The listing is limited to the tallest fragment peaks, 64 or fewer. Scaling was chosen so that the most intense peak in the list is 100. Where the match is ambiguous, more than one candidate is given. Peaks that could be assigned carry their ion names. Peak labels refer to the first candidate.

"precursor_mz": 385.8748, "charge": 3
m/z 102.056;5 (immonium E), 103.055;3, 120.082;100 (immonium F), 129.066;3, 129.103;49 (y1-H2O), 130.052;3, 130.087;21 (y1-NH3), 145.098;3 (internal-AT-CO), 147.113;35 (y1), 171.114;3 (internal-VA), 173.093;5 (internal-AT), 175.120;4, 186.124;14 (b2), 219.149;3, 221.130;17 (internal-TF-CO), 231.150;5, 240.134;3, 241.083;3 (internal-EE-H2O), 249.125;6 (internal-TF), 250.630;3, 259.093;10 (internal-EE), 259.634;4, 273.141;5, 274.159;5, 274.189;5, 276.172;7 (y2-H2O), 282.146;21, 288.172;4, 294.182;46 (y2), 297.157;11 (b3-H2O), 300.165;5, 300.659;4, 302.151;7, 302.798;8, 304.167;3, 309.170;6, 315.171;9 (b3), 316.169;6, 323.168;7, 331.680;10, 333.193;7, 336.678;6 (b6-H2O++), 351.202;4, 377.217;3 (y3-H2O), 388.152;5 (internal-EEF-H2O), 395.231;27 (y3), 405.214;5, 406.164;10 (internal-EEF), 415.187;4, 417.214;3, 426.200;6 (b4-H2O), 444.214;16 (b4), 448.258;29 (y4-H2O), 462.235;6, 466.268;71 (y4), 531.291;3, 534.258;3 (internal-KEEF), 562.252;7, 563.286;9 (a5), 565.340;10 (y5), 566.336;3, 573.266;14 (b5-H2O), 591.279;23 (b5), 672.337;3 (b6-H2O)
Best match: GKEEFVATFK - secure, 99%
Formula: C54H82N12O16 | Precursor error: +4.7 ppm | Matched intensity: 78% | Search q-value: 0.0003 | Stretches of unproven order: G1-K2

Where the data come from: The study covers Mus musculus and Rattus norvegicus. The sample was digested using trypsin. The spectra were recorded with HCD fragmentation.